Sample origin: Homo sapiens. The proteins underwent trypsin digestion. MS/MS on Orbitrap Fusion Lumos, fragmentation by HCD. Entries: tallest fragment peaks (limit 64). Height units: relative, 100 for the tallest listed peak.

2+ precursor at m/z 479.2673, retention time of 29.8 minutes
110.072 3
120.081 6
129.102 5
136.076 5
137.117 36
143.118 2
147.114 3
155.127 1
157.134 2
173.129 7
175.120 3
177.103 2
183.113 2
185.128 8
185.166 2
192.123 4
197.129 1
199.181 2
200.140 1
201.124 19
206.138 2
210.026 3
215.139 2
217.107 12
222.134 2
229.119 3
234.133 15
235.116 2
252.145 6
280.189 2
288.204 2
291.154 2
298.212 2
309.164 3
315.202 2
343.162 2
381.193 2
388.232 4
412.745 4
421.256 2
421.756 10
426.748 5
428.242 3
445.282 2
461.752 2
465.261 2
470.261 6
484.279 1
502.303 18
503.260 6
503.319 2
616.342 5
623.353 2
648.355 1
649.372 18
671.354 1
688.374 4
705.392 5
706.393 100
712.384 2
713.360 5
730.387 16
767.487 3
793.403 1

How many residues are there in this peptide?
It contains 8 residues.

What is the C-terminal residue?
R = arginine.

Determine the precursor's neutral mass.
956.520 Da, the result of (m/z minus 1.00728) times 2.

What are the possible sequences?
DK[Label:13C(6)15N(2)]GFGFIR[Label:13C(6)15N(4)] (confident)

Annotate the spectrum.
120.081 Imm-F | 185.128 y1 | 234.133 b2-H2O | 235.116 b2-NH3 | 252.145 b2 | 291.154 b3-H2O | 298.212 y2 | 309.164 b3 | 421.756 y7++ | 445.282 y3 | 470.261 p-H2O++ | 502.303 y4 | 649.372 y5 | 706.393 y6

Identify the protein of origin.
Non-POU domain-containing octamer-binding protein (NONO, Q15233), residues 108 to 115.

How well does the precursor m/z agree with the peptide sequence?
Calculated m/z: 479.2672; error: +0.2 ppm.